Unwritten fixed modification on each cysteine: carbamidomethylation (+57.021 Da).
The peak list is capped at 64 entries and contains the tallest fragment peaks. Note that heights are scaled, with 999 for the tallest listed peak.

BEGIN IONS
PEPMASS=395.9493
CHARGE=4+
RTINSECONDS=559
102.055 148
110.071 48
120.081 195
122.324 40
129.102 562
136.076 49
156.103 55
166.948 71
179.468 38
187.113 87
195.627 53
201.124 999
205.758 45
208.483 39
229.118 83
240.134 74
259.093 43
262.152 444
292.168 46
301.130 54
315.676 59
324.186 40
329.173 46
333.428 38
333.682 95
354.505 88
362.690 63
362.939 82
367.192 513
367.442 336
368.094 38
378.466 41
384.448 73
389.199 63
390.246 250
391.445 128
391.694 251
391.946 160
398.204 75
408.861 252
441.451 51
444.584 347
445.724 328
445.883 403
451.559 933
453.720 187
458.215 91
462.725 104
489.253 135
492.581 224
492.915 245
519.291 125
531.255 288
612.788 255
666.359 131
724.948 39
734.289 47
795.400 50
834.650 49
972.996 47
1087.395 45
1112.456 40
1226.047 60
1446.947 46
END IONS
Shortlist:
1. N(+0.98)IKYHEEFEKSR | confident, 99%
Modified residues: deamidation on N1 | Formula: C70H105N19O23 | Theoretical neutral mass: 1579.7631 Da | Precursor error: +3.2 ppm | Intensity explained: 67% | Cleavages seen: 10 of 11 | Source protein: LIM and SH3 domain protein 1 (LASP1, Q14847) | Protein positions: 119-130 | Protein's organism: Homo sapiens | Observed mass: 1579.768 Da
Fragment annotation:
- y2+ +SR, 262.152
- y3+ +K, 390.246
- y3++, 195.627
- y4+ +E, 519.291
- y5+ +F, 666.359
- y5++, 333.682
- y6+ +E, 795.400
- y6++, 398.204
- y7++ +E, 462.725
- y8++ +H, 531.255
- y8+++, 354.505
- y9++ +Y, 612.788
- y9+++, 408.861
- y10+++ +K, 451.559
- y11+++ +I, 489.253
- y11++++, 367.192
- b2+ +N(+0.98)I, 229.118
- b5++ +KYH, 329.173
- b7++ +EE, 458.215
- y3-NH3++, 187.113
- y6-H2O++, 389.199
- y7-H2O++, 453.720
- a2+, 201.124
- precursor-H2O++++, 391.445
- precursor-NH3++++, 391.694
- EE internal, 259.093
- KY internal, 292.168
- YH internal, 301.130
- imm. E, 102.055
- imm. H, 110.071
- imm. F, 120.081
- imm. Y, 136.076
- y11++++ isotope, 367.442
- precursor-NH3++++ isotope, 391.946

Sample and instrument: Organism: Homo sapiens. Recorded for this sample: clinical group: histologically normal; time: fetal; material: ovary; extract: basic reversed-phase peptide fractionation; method: basic reversed-phase fractionation, LTQ Orbitrap Velos; fraction: 21. Fragmentation = HCD.